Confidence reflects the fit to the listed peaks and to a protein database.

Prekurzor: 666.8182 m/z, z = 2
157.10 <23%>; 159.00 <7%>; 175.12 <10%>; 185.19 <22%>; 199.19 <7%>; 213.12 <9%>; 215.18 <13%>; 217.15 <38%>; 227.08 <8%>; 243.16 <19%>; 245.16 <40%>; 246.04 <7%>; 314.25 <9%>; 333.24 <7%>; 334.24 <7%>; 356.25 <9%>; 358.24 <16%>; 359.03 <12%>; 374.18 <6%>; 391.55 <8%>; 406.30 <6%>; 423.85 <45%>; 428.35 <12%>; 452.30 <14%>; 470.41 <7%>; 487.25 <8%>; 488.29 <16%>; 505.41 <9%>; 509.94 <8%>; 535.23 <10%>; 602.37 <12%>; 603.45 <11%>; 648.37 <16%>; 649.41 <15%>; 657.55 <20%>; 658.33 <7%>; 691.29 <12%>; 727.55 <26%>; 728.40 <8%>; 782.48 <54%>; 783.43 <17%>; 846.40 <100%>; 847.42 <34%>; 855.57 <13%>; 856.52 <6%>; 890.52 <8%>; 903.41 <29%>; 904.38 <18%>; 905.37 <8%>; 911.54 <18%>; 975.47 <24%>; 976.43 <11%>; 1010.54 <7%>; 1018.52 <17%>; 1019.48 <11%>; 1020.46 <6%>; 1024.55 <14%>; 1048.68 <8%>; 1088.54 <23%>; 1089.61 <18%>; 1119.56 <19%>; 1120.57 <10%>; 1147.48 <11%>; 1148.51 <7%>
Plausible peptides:
- MLLEPM[Oxidation]NPSER (99%)
Formula: C55H93N15O19S2
Error: +0.4 ppm
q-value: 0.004
Precursor neutral mass: 1331.622 Da
Fragment matches:
ion	m/z
y1 +R	175.12
y4 +PSE	488.29
y5 +N	602.37
y7 +PM[Oxidation]	846.40
y7²⁺	423.85
y8 +E	975.47
y9 +L	1088.54
b2 +ML	245.16
b3 +L	358.24
b4 +E	487.25
y1-H2O	157.10
y3-NH3	374.18
b2-H2O	227.08
a2	217.15
y7 M+1	847.42
y8 M+1	976.43
y9 M+1	1089.61

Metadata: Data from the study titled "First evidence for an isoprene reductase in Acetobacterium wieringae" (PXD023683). Recorded for this sample: organism: enrichment culture (Acetobacterium wieringae and Comamonas sp.); material: cells; medium: H2/bicarbonate minimal medium; treatment: no isoprene; time: 10 days. Cleavage enzyme: trypsin. Setup: Orbitrap Fusion Lumos, HCD. Fragment m/z values are accurate only to about 0.5.